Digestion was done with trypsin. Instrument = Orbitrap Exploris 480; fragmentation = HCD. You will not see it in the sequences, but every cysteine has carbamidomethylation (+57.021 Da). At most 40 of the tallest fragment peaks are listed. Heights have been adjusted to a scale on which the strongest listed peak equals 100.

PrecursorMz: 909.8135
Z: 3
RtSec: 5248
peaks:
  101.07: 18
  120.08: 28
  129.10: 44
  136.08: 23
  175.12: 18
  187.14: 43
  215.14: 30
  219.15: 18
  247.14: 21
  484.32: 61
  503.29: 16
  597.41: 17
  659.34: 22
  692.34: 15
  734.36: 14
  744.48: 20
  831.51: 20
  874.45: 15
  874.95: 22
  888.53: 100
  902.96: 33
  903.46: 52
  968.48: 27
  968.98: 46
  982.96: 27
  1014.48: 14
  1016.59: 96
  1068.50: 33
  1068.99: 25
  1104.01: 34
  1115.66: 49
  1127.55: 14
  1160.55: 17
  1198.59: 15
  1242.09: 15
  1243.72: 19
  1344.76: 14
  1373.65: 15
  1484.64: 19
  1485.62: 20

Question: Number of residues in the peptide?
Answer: 26 amino acid residues.

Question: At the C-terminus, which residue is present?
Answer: That is arginine (R).

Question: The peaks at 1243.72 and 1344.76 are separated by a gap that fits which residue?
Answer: It works out to 101.04, which fits threonine (T) (residue mass 101.05).

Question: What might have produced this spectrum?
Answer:
1. VKAGDSTPEELANATQVQGSFLPIVR | 99%

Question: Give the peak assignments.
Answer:
| m/z | ion |
|---|---|
| 101.07 | imm(Q) |
| 120.08 | imm(F) |
| 175.12 | y1 |
| 484.32 | y4 |
| 597.41 | y5 |
| 659.34 | b7 |
| 692.34 | b14++ |
| 744.48 | y6 |
| 831.51 | y7 |
| 888.53 | y8 |
| 1014.48 | b10 |
| 1016.59 | y9 |
| 1115.66 | y10 |
| 1127.55 | b11 |
| 1198.59 | b12 |
| 1243.72 | y11 |
| 1344.76 | y12 |